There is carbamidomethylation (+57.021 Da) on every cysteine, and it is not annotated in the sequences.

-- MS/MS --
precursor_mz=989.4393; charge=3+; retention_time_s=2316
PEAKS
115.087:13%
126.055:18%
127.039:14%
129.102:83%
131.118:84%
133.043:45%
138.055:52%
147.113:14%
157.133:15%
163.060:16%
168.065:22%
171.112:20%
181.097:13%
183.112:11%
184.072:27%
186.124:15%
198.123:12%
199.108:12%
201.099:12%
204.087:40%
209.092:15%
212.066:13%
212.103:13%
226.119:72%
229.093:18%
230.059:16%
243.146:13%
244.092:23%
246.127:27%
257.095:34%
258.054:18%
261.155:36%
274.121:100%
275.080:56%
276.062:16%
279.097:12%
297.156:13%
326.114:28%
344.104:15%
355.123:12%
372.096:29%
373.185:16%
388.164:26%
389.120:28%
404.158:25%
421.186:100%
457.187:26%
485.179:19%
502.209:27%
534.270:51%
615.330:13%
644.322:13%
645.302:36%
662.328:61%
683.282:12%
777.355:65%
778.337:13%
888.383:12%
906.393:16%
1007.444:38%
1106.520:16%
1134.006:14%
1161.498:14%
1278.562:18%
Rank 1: LCNNPTPQFGGKDCVGDVTEN[Deamidated]QICNK
Estimated confidence: almost certain
PTMs: deamidation on N21; Calculated monoisotopic mass: 2965.3004 Da; Mass error: -1.5 ppm; Explained intensity: 66%; Protein's organism: Homo sapiens
Fragment assignments: [(129.102, "y1-H2O"), (133.043, "immonium C(cam)"), (147.113, "y1"), (171.112, "internal PT-CO"), (181.097, "internal PT-H2O"), (186.124, "internal GK"), (198.123, "internal PQ-CO"), (199.108, "internal PT"), (201.099, "internal NN-CO"), (212.103, "internal NP"), (226.119, "internal PQ"), (229.093, "internal NN"), (243.146, "y2-H2O"), (244.092, "internal N[Deamidated]Q"), (246.127, "a2"), (261.155, "y2"), (274.121, "b2"), (275.080, "internal CN"), (373.185, "internal PQF"), (388.164, "b3"), (389.120, "internal CNN"), (404.158, "y3-NH3"), (421.186, "y3"), (485.179, "b4-NH3"), (502.209, "b4"), (534.270, "y4"), (645.302, "y5-NH3"), (662.328, "y5"), (683.282, "b6-NH3"), (777.355, "y6"), (888.383, "y7-H2O"), (906.393, "y7"), (1007.444, "y8"), (1106.520, "y9"), (1134.006, "y20++"), (1278.562, "y11")]

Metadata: Sample species: Homo sapiens. Conditions of this sample: strain: HUVEC (primary human umbilical vein endothelial cells); treatment: untreated; method: shotgun LC-MS/MS, Q Exactive. The protease here was trypsin. The fragmentation method was HCD.